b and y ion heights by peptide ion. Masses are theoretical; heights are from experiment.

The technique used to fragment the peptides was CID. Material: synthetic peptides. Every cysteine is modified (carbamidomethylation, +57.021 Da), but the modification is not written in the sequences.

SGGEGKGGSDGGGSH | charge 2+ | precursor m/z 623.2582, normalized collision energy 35
202.082 4 b_3
243.109 3 y_2
300.130 3 y_3
331.125 10 b_4
357.152 5 y_4
388.146 5 b_5
414.173 62 y_5
429.689 4 y_10 2+
445.186 1 b_11 2+
458.199 26 y_11 2+
473.697 2 b_12 2+
502.207 6 b_13 2+
516.241 19 b_6
522.721 7 y_12 2+
529.200 8 y_6
545.723 6 b_14 2+
551.231 36 y_13 2+
573.263 10 b_7
579.742 16 y_14 2+
616.232 5 y_7
630.284 3 b_8
673.254 18 y_8
717.316 5 b_9
730.275 100 y_9
832.343 71 b_10
858.370 20 y_10
889.365 4 b_11
915.391 26 y_11
946.386 6 b_12
1003.408 10 b_13
1044.434 1 y_12
1090.440 44 b_14
1101.456 1 y_13

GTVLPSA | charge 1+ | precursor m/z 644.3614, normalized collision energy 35
258.145 8 b_3
274.140 100 y_3
371.229 32 b_4
387.224 10 y_4
468.282 7 b_5
486.292 3 y_5
555.314 13 b_6

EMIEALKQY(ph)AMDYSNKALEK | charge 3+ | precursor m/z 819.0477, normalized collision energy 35
261.090 1 b_2
276.155 5 y_2
351.711 4 y_6 2+
374.174 3 b_3
389.239 7 y_3
395.227 6 y_7 2+
408.220 3 b_7 2+
460.277 13 y_4
472.250 4 b_8 2+
476.759 31 y_8 2+
503.217 6 b_4
534.272 14 y_9 2+
574.254 8 b_5
588.372 7 y_5
593.764 7 b_9 2+
599.792 14 y_10 2+
629.283 4 b_10 2+
635.311 9 y_11 2+
687.338 22 b_6
694.803 24 b_11 2+
702.414 10 y_6
752.317 19 b_12 2+
756.826 26 y_12 2+
789.446 32 y_7
815.433 2 b_7
820.855 2 y_13 2+
833.848 2 b_13 2+
877.364 12 b_14 2+
884.902 23 y_14 2+
934.386 13 b_15 2+
941.444 18 y_15 2+
943.492 4 b_8
952.510 20 y_8
976.963 23 y_16 2+
998.433 9 b_16 2+
1033.952 15 b_17 2+
1041.484 23 y_17 2+
1067.537 24 y_9
1090.494 16 b_18 2+
1098.026 26 y_18 2+
1155.015 29 b_19 2+
1163.547 100 y_19 2+
1186.521 3 b_9
1198.577 13 y_10
1257.558 3 b_10
1269.614 3 y_11
1388.599 2 b_11
1503.626 3 b_12
1666.689 2 b_13
1867.764 2 b_15

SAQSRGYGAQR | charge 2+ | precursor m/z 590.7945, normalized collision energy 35
175.119 15 y_1
287.135 5 b_3
294.148 2 b_6 2+
303.178 12 y_2
374.215 15 y_3
404.191 7 b_8 2+
431.236 45 y_4
439.709 11 b_9 2+
447.731 14 y_8 2+
503.739 8 b_10 2+
511.760 17 y_9 2+
530.268 43 b_5
547.279 17 y_10 2+
594.299 3 y_5
651.321 100 y_6
750.353 21 b_7
807.374 23 b_8
878.411 59 b_9
894.454 4 y_8
1006.470 53 b_10

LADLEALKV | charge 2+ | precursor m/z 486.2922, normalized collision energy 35
185.128 21 b_2
246.181 28 y_2
300.155 12 b_3
359.265 7 y_3
413.239 10 b_4
427.753 68 b_8 2+
430.302 15 y_4
542.282 19 b_5
559.345 21 y_5
613.319 15 b_6
672.429 12 y_6
726.403 100 b_7
787.456 76 y_7
854.498 41 b_8
858.493 9 y_8

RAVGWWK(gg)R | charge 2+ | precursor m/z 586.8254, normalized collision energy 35
175.119 20 y_1
228.146 8 b_2
285.661 5 b_5 2+
327.214 15 b_3
378.701 3 b_6 2+
384.235 15 b_4
395.211 3 y_4 2+
417.257 17 y_2
423.722 5 y_5 2+
473.256 13 y_6 2+
499.770 26 b_7 2+
508.775 8 y_7 2+
570.315 100 b_5
603.336 21 y_3
756.394 65 b_6
789.415 16 y_4
846.437 38 y_5
945.505 44 y_6
998.532 59 b_7
1016.542 80 y_7

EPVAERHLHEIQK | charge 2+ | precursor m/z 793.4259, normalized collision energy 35
275.171 2 y_2
326.171 4 b_3
388.255 14 y_3
452.754 6 y_7 2+
517.298 10 y_4
526.251 6 b_5
530.804 6 y_8 2+
535.281 6 b_9 2+
630.844 4 y_10 2+
654.357 27 y_5
656.344 6 b_11 2+
680.378 10 y_11 2+
682.352 4 b_6
720.373 29 b_12 2+
728.905 100 y_12 2+
767.441 8 y_6
819.411 4 b_7
904.500 8 y_7
932.495 20 b_8
1069.554 14 b_9
1198.596 10 b_10
1311.680 8 b_11
1439.739 2 b_12